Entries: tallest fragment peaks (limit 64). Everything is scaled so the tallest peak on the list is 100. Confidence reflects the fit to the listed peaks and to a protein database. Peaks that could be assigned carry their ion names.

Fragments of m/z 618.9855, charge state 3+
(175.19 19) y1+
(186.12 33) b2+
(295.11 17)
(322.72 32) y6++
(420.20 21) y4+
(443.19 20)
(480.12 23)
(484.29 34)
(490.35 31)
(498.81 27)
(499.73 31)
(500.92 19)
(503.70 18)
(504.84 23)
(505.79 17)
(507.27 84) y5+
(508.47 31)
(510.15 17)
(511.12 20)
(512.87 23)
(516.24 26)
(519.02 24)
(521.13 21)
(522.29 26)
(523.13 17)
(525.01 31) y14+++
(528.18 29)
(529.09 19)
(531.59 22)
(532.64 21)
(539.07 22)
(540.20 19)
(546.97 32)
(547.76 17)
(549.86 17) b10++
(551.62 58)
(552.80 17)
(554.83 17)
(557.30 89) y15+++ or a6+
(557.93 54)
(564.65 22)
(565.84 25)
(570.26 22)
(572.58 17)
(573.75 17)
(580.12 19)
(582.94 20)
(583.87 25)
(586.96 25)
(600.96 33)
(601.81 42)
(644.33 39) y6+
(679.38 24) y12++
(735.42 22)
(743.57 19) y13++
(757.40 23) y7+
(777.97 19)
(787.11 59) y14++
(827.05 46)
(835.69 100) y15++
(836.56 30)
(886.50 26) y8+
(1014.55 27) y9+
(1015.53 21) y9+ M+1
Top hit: GKPSQSQKQELHSGTSR, confident
Calculated monoisotopic mass: 1853.9344 Da
Intensity explained: 36%
Bond coverage: 11 of 16
From protein: Processing of 1, ribonuclease P/MRP family, (S. cerevisiae) (Pop1, Q8K205)
Protein positions: 39-55

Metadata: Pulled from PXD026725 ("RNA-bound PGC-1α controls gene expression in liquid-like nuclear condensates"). Derived from Mus musculus. Protein digestion was performed with trypsin. Fragment masses are of low resolution, good to about 0.5 m/z.